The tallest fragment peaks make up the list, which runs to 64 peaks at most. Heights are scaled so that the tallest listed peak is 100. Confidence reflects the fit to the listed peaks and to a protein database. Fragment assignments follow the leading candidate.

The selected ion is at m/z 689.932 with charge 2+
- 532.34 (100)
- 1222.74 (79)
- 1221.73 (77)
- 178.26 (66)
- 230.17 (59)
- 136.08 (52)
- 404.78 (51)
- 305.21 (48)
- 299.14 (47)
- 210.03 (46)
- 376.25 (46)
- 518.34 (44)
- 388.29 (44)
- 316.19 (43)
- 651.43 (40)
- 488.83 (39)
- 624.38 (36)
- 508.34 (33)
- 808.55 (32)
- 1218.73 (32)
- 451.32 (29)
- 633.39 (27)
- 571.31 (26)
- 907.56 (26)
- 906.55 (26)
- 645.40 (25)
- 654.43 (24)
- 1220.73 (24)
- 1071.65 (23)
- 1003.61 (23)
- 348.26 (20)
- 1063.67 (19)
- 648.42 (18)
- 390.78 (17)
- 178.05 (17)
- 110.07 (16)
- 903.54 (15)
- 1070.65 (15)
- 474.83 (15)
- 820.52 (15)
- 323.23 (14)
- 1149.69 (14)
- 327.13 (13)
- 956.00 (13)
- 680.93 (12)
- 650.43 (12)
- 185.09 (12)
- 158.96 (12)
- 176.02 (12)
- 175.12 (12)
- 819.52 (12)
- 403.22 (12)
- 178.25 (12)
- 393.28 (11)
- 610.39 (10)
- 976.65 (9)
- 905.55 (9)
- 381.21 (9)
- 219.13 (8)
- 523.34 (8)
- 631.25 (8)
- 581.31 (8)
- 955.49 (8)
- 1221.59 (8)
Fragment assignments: {"219.13": "y2+", "305.21": "cleaved tag", "316.19": "y3+", "348.26": "a1+", "376.25": "b1+", "403.22": "y4+", "488.83": "b4++", "523.34": "b5-H2O++", "532.34": "b5++", "571.31": "y6+", "624.38": "b7++", "680.93": "p-H2O++", "808.55": "b2+", "976.65": "b4+", "1003.61": "y7+", "1063.67": "b5+"}
Sequences that fit:
1. [TMTpro]-AK[TMTpro]PASPSL: 98%
Formula: C50[13C]14H109N11[15N]4O17
Intensity explained: 29%
Cleavages seen: 6 of 7
From protein: Protein bicaudal D homolog 2 (Bicd2, Q921C5)
Taxon: Mus musculus
Precursor neutral mass: 1377.849 Da
Stretches of unproven order: P3-A4

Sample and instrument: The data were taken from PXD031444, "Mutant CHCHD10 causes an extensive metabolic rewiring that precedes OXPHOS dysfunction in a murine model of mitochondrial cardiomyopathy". The sample was sourced from Mus musculus. The protease here was trypsin. Spectra were acquired by HCD fragmentation; the instrument was Orbitrap Fusion Lumos.